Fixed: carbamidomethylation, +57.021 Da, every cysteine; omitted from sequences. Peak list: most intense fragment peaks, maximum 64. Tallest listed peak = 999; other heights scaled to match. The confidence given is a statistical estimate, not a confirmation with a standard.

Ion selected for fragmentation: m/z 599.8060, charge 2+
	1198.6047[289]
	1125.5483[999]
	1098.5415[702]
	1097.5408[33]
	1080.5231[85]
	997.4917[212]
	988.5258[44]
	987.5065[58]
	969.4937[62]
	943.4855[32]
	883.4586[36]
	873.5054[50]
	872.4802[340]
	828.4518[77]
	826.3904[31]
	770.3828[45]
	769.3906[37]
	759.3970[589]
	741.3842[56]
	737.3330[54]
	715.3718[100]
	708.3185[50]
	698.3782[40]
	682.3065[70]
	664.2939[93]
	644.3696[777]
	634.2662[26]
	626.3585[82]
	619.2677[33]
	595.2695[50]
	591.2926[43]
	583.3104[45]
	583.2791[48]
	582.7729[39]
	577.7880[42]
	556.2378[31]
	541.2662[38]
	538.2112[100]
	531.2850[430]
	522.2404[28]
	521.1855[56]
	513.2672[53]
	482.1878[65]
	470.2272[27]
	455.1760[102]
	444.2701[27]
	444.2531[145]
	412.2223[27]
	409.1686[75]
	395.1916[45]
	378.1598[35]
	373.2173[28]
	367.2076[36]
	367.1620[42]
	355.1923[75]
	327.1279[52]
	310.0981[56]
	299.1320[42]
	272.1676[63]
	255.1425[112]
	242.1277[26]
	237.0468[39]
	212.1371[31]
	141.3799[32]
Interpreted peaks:
| m/z | ion |
|---|---|
| 272.1676 | y2+ +PR |
| 373.2173 | y3+ +T |
| 943.4855 | y9+ |
| 355.1923 | b4+ |
| 412.2223 | b5+ +G |
| 541.2662 | b6+ +E |
| 826.3904 | b9+ +TPS |
| 255.1425 | y2-NH3+ |
| 769.3906 | y7-H2O+ |
| 770.3828 | y7-NH3+ |
| 513.2672 | a6+ |
| 591.2926 | precursor-NH3++ |
| 1198.6047 | precursor+ |
Sequence: SAPVGETPSTPR (probable, 90%)
Modified residues: none
Calculated monoisotopic mass: 1197.5990 Da
Mass error: -1.3 ppm
Matched intensity: 12%
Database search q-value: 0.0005
Protein: ubiquitinyl hydrolase 1 (usp36, A0A8C9YY11)
Location: 596-607
Stretches of unproven order: S1-P3, T7-S9, P11-R12

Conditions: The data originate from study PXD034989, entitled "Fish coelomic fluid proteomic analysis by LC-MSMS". Enzyme used for proteolysis: trypsin. Acquisition instrument: timsTOF Pro.